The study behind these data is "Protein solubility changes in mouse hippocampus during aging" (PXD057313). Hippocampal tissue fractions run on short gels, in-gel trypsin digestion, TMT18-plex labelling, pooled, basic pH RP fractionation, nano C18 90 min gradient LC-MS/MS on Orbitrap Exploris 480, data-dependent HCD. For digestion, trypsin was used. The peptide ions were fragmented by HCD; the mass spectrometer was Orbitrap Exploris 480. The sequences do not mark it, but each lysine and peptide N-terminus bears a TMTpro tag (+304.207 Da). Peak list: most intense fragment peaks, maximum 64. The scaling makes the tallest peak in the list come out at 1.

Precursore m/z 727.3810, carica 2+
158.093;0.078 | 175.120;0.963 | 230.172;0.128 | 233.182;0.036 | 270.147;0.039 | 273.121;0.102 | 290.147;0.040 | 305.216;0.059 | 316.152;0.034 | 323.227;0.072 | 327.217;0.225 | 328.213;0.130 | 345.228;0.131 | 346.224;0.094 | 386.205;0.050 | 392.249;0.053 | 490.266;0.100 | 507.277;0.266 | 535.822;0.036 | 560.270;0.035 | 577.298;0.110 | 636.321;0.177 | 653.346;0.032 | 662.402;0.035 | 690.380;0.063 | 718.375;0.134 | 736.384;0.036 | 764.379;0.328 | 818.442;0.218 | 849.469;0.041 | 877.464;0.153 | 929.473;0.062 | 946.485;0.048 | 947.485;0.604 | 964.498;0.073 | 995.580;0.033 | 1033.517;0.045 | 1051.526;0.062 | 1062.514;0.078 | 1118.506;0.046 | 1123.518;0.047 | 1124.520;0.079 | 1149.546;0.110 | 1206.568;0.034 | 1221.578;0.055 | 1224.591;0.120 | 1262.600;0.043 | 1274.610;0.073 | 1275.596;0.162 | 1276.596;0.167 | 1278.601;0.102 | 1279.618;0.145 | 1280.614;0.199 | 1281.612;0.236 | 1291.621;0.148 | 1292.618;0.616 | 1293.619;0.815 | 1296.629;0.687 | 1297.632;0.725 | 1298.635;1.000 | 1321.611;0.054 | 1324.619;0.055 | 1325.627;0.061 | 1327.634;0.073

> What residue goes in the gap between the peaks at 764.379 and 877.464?
The residue matching the gap of 113.085 is leucine or isoleucine (L/I), residue mass 113.084.

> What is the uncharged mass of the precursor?
1452.747 Da [(m/z − 1.00728) × 2].

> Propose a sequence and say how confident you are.
SDEQLSSLDR 99%

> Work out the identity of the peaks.
m/z 158.093: y1-NH3
m/z 175.120: y1
m/z 273.121: y2-NH3
m/z 290.147: y2
m/z 305.216: tag ion
m/z 316.152: int. SLD
m/z 386.205: y3-NH3
m/z 392.249: b1
m/z 490.266: y4
m/z 507.277: b2
m/z 560.270: y5-NH3
m/z 577.298: y5
m/z 636.321: b3
m/z 690.380: y6
m/z 718.375: parent-H2O++
m/z 736.384: a4
m/z 764.379: b4
m/z 818.442: y7
m/z 849.469: a5
m/z 877.464: b5
m/z 929.473: y8-H2O
m/z 946.485: b6-H2O
m/z 947.485: y8
m/z 964.498: b6
m/z 1033.517: b7-H2O
m/z 1051.526: b7
m/z 1062.514: y9

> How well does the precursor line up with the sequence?
Calculated m/z 727.3763 implies an error of +6.4 ppm.

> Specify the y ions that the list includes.
y1, y2, y4, y5, y6, y7, y8 and y9.

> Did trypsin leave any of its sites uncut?
No site was missed.